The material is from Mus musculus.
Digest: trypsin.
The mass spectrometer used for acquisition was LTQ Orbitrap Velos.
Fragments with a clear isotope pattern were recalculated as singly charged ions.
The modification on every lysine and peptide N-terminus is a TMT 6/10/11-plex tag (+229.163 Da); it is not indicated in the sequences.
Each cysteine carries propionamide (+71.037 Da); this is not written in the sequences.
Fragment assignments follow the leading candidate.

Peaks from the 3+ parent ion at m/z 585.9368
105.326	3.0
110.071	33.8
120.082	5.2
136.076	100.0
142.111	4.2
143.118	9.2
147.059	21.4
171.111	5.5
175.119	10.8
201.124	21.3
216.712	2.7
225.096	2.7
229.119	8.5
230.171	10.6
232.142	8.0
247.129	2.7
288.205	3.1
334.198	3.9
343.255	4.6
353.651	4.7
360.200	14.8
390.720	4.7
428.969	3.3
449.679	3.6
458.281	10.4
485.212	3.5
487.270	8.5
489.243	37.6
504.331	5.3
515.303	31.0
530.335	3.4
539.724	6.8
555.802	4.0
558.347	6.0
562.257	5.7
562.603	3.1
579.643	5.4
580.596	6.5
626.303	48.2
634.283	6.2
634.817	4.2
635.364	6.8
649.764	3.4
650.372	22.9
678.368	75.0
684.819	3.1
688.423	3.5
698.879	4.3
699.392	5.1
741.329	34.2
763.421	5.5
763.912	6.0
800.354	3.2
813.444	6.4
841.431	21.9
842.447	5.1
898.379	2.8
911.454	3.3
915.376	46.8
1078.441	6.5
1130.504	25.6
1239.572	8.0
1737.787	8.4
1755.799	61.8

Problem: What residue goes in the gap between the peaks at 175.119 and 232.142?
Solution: The gap amounts to 57.023; the matching residue is glycine (G) at residue mass 57.021.

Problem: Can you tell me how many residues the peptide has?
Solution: Number of residues: 12.

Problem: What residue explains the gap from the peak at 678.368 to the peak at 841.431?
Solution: Spacing 163.063 -> tyrosine (Y), residue mass 163.063.

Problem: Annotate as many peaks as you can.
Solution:
110.071,H immonium
136.076,Y immonium
175.119,y1
230.171,cleaved tag
232.142,y2
343.255,b1
360.200,y3
449.679,y7-NH3++
458.281,b2
489.243,y4
515.303,b3
539.724,y8++
626.303,y5
634.283,b8++
649.764,y10++
650.372,a4
678.368,b4
741.329,y6
841.431,b5
915.376,y7
1078.441,y8
1130.504,b7
1755.799,prec

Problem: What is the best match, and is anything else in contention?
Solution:
  LDGYYCDHEQGR, confident, 99%